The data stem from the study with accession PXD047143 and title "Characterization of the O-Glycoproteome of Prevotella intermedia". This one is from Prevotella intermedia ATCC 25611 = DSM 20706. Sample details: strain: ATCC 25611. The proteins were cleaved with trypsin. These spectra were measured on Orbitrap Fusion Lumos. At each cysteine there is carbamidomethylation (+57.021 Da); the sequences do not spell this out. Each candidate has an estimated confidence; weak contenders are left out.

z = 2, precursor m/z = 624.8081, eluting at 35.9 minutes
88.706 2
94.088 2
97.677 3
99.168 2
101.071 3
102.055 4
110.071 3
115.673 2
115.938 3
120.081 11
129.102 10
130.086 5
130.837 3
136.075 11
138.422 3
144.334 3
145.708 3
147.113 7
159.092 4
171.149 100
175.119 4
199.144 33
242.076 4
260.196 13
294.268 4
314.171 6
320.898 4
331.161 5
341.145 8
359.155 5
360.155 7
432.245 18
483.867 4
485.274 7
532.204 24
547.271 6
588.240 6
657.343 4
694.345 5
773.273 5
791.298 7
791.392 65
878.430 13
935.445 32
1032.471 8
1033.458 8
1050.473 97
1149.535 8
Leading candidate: VVDGSPFDGDIK
Confidence: 99%
Elemental formula: C55H85N13O20
Monoisotopic mass: 1247.6034 Da
Precursor mass error: -1.4 ppm
Explained intensity: 80%
Observed mass: 1247.602 Da
Termini: one end was not made by the enzyme
Order taken from the database: G9-D10
Fragment matches:
171.149 → a2
1050.473 → y10
791.392 → y7
199.144 → b2
935.445 → y9
532.204 → int(PFDGD)
432.245 → y4
260.196 → y2
878.430 → y8
120.081 → F immonium
129.102 → y1-H2O
1032.471 → y10-H2O
1149.535 → y11
147.113 → y1
360.155 → int(PFD)
547.271 → y5
314.171 → b3
694.345 → y6
359.155 → int(VDGS)
130.086 → y1-NH3